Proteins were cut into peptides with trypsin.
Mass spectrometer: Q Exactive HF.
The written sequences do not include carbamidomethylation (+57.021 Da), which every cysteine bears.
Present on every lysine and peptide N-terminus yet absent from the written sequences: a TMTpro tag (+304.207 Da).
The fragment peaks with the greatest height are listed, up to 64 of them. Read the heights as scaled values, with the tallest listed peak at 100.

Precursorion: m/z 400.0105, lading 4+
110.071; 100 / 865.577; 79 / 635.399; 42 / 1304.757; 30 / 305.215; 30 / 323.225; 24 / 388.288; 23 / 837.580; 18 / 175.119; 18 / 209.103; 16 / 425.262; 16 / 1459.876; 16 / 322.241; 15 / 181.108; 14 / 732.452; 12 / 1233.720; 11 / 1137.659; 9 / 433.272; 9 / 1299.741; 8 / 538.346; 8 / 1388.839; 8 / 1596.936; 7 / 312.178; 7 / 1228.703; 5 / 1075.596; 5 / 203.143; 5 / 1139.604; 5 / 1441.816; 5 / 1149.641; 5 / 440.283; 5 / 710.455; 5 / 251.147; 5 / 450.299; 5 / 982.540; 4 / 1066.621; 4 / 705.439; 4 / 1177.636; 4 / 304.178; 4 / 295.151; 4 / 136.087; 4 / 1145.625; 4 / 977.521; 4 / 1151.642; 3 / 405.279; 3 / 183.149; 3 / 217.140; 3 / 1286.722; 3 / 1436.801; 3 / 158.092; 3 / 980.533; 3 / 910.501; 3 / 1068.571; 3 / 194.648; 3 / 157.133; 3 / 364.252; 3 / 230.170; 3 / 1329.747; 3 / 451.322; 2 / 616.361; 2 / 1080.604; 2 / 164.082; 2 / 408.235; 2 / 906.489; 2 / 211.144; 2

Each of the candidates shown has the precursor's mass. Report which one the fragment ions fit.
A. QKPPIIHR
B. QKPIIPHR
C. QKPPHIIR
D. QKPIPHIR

Option A: QKPPIIHR. Ion types: b and y; matched: 8 for A, 6 for B, 6 for C and 6 for D.

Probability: 99%
Assignments:
- Imm-H, 110.071
- y1-NH3, 158.092
- y1, 175.119
- internal PI-CO, 183.149
- internal PI, 211.144
- y2-NH3, 295.151
- whole tag, 305.215
- y2, 312.178
- a1, 405.279
- y3-NH3, 408.235
- y3, 425.262
- b1, 433.272
- y4, 538.346
- y5, 635.399
- y6, 732.452
- a2, 837.580
- b2, 865.577